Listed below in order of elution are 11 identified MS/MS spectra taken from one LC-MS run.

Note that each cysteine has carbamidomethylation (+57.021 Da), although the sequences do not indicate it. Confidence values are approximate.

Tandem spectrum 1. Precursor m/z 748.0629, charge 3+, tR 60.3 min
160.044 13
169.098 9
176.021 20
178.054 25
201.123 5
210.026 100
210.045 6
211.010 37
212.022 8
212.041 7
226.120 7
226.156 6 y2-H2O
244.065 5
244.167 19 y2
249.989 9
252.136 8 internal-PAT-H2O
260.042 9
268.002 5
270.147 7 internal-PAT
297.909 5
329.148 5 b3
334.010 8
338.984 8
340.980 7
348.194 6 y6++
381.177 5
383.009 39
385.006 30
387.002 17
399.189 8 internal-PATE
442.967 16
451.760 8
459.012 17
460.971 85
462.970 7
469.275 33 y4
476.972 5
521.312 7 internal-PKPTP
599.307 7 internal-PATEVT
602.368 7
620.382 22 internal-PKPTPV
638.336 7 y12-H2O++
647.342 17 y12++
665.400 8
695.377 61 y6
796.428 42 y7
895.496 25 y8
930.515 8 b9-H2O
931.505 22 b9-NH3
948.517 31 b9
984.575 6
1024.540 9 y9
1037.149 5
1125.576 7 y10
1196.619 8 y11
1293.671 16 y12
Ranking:
1) QAEPKPTPVPATEVTPEPQPK picked at isotope +1 (99%)
PTMs: none; Chemical formula: C100H161N25O33; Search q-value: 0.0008

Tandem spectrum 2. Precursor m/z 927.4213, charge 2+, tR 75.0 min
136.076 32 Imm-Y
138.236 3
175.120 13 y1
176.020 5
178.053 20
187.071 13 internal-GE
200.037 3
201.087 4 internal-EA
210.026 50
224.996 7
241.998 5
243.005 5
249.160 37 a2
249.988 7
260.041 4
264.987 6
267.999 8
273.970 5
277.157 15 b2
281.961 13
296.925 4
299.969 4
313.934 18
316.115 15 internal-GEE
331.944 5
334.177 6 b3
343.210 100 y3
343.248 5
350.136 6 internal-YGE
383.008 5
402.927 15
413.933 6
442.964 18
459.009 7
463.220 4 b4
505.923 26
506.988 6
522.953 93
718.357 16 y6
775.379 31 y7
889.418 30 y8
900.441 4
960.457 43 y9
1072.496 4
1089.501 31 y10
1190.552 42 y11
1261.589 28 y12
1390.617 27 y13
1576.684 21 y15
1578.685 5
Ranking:
1) LYGEEATEANGPYDPAR picked at isotope +1 (99%)
PTMs: none; Chemical formula: C80H117N21O30; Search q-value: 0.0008

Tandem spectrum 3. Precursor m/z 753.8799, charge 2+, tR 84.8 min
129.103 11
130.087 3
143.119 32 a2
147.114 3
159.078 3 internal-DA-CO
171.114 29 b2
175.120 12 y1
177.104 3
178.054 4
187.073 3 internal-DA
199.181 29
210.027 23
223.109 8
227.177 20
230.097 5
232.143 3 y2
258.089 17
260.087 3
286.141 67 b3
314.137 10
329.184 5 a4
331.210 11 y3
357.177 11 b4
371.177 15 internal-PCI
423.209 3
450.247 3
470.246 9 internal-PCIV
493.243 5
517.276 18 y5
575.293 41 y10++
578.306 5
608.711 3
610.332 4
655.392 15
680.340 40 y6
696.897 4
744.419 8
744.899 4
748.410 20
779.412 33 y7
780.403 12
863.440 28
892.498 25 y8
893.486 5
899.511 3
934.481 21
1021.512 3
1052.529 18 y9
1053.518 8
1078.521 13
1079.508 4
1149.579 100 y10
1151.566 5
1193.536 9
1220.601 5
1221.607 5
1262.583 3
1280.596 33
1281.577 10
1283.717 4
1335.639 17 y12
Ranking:
1) AVDAPCIVYGEVGR picked at isotope +1 (99%)
PTMs: only the fixed ones; Chemical formula: C65H104N18O21S; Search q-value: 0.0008

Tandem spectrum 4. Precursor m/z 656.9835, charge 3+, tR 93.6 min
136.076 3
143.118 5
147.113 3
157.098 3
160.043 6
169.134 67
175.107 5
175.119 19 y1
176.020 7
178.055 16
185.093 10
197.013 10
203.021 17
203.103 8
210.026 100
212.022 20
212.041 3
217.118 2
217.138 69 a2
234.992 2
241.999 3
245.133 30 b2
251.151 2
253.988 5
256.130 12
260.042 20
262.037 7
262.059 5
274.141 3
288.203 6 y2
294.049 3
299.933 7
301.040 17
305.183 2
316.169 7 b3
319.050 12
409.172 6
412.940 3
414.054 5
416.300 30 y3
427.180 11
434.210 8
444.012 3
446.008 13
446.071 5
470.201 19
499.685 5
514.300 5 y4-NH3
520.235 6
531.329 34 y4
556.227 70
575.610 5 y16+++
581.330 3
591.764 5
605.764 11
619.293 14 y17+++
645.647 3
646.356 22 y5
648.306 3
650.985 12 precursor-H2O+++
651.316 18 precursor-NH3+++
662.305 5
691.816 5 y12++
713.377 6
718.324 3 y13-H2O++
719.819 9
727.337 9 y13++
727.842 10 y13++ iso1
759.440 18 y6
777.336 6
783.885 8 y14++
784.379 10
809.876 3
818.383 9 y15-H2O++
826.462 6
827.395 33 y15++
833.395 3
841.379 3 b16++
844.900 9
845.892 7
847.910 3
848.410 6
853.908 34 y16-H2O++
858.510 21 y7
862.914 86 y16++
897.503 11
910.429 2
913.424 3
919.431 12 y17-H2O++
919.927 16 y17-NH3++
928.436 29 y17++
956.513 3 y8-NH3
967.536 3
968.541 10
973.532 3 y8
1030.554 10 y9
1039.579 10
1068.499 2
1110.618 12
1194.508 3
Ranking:
1) LMASLAAQDGDVIDDKLR + a calcium ion in place of two protons (+37.947 Da) (site open) (90%)

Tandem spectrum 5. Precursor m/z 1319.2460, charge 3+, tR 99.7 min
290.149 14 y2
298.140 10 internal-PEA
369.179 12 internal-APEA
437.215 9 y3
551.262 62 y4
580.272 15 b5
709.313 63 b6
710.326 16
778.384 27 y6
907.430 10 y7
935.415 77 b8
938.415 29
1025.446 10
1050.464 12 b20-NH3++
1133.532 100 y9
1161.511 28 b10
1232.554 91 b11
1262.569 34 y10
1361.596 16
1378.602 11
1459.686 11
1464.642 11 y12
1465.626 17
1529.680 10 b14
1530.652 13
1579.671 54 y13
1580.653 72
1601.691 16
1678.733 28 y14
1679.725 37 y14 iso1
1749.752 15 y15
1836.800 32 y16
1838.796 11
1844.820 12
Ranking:
1) HVEVDEPEPEAPEAADQTTASAVDSDEPEENINFDR picked at isotope +3 (95%)
PTMs: none; Chemical formula: C164H246N44O70

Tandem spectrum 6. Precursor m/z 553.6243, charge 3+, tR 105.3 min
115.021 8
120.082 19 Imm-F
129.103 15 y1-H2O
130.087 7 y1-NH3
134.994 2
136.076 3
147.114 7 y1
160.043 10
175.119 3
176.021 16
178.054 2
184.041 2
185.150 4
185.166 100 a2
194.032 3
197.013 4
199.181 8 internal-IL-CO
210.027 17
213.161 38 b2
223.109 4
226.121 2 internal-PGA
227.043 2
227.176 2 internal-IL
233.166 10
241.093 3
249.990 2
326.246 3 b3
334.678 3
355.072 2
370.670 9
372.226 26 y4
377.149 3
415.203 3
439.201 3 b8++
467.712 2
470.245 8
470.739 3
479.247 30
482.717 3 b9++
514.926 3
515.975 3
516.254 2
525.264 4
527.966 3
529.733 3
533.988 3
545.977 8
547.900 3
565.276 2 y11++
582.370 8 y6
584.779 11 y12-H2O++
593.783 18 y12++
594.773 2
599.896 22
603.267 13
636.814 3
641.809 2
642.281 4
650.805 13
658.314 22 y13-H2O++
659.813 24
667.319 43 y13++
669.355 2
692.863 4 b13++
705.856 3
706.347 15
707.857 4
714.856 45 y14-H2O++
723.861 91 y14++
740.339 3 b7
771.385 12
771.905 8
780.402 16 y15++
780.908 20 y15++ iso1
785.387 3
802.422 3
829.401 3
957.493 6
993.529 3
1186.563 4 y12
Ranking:
1) VILFGGDHSLPIPGAK + a calcium ion in place of two protons (+37.947 Da) (site open) (90%)

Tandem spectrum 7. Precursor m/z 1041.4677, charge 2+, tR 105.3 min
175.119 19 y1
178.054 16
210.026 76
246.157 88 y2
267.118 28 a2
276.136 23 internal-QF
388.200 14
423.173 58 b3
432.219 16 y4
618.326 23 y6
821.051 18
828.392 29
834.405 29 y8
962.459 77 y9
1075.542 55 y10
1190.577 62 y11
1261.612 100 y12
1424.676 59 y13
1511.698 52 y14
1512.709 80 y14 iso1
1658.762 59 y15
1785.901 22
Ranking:
1) MYQFSYADIQTDSVADAR picked at isotope +1 (99%)
PTMs: none; Chemical formula: C90H133N23O32S; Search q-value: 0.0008

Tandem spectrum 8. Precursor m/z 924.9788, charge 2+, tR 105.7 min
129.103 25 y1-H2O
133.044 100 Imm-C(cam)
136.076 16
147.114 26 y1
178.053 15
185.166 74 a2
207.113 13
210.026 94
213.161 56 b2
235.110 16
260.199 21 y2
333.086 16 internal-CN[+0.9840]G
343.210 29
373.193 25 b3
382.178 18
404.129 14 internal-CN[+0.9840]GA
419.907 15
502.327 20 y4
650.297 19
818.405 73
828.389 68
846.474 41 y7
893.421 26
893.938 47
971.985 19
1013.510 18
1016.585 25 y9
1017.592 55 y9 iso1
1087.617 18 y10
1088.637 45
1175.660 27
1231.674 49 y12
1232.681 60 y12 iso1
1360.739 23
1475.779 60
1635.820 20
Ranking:
1) LVCN[+0.9840]GAGSAGIACIELIK picked at isotope +2 (90%)
PTMs: deamidation on N4; Chemical formula: C78H135N21O26S2

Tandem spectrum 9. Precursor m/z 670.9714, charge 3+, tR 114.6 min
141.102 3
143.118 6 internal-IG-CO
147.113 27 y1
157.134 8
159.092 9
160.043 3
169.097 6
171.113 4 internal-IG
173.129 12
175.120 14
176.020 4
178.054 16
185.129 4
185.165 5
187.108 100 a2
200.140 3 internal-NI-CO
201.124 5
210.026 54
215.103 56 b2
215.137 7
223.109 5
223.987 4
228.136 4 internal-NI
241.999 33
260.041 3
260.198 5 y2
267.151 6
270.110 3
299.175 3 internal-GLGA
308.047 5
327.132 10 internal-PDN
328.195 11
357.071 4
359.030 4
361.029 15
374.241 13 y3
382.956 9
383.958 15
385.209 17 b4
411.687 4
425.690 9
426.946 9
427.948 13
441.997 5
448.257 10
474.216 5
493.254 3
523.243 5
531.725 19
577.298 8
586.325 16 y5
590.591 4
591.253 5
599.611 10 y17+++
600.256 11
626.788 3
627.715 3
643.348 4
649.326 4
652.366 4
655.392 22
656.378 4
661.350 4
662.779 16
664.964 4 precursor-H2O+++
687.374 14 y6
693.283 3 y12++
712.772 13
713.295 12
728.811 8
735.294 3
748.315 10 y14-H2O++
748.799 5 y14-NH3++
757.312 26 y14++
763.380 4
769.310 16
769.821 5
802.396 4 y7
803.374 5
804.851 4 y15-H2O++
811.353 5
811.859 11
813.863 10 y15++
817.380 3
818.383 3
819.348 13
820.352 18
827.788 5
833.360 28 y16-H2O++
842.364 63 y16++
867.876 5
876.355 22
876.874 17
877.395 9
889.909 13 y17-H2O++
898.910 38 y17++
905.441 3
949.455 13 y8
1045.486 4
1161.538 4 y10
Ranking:
1) DVIGLGAGEPDFDTPDNIK with a calcium ion in place of two protons (+37.947 Da) (unlocalised) (90%)

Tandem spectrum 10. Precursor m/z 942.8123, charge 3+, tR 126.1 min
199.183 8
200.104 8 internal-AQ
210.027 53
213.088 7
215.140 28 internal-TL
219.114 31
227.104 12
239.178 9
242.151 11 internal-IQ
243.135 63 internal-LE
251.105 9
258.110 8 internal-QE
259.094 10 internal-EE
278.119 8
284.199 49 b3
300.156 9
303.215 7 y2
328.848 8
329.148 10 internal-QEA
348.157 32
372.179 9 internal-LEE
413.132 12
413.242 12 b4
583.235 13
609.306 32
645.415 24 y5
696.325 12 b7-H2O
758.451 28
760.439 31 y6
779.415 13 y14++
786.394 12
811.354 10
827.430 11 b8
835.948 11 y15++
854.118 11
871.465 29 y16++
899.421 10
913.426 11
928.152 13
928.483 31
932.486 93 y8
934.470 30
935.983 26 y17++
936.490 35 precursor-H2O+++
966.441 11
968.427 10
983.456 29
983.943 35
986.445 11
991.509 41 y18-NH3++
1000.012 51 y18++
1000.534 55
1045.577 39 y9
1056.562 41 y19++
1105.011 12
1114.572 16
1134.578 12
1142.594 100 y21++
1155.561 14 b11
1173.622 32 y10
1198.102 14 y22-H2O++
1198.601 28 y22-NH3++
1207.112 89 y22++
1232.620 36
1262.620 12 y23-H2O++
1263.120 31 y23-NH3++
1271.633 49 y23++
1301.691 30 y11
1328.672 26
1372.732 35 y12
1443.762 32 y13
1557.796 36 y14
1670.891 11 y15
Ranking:
1) GLLEEGDIQEALNAAQQIGDDTLQKR picked at isotope +1 (99%)
PTMs: none; Chemical formula: C118H197N35O45; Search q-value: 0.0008

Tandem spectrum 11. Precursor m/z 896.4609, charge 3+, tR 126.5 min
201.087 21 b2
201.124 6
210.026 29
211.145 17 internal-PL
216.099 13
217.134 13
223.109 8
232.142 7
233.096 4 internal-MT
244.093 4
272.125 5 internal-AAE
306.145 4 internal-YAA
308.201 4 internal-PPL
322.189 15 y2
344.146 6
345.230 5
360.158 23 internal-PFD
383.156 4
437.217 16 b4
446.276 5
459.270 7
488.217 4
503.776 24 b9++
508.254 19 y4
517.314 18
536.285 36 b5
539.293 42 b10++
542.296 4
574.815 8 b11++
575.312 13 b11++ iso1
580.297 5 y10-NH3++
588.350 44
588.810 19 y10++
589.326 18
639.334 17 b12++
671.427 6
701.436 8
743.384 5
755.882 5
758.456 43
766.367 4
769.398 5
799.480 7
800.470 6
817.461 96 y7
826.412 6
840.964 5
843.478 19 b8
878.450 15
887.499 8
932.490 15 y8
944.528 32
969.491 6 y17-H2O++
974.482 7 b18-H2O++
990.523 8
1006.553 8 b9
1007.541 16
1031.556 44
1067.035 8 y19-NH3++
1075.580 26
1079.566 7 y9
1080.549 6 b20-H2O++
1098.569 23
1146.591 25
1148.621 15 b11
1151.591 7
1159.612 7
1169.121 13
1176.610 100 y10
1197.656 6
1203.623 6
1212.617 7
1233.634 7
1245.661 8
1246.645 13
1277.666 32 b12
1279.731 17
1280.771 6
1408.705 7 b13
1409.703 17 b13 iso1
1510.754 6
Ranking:
1) EAVHVPPLYAAEMTPFDPLVGEFR picked at isotope +2 (90%)
PTMs: none; Chemical formula: C125H185N29O35S; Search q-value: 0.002

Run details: The sample was digested using trypsin. MS instrument: Q Exactive.